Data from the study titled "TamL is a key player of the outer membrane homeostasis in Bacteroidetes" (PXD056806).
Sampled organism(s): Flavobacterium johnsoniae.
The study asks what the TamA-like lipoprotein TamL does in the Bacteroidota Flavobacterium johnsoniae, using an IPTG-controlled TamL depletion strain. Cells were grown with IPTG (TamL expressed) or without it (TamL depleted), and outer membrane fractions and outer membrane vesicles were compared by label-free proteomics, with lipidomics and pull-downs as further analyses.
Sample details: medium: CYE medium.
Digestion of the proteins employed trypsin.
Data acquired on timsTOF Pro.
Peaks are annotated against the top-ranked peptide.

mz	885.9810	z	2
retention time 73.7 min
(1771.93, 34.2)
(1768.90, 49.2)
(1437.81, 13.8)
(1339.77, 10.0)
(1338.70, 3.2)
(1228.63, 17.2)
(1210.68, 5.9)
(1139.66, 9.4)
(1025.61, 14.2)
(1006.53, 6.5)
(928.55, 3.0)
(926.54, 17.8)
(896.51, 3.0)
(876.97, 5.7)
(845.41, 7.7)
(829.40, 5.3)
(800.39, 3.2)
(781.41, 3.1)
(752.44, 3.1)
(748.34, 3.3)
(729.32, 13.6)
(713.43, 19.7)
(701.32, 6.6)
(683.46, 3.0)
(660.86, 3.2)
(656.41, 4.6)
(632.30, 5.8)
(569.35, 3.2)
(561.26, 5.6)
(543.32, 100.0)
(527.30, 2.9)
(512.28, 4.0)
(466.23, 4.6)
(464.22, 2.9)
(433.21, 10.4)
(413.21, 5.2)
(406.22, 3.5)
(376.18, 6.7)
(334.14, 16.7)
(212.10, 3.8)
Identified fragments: 543.32 [y5], 656.41 [y6 +L], 713.43 [y7 +G], 926.54 [y9 +VN], 1025.61 [y10 +V], 1139.66 [y11 +N], 1210.68 [y12 +A], 1437.81 [y14 +VQ], 334.14 [b3 +GFE], 433.21 [b4 +V], 561.26 [b5 +Q], 632.30 [b6 +A], 845.41 [b8 +NV], 1228.63 [b12], 660.86 [y13-H2O 2+], 729.32 [b7-NH3], 876.97 [prec-H2O 2+], 413.21 [VQAN internal]
Candidates:
- GFEVQANVVNGLPGLTR [0.99]
Modified residues: none | Elemental formula: C78H127N23O24 | Calculated mass: 1769.9424 Da | Error: +2.8 ppm | Explained intensity: 62% | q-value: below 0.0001 | Protein match: Iron complex outermembrane recepter protein (SAMN05444388_10522, A0A1M5NIL7) | Species: Flavobacterium johnsoniae | Neutral mass: 1769.947 Da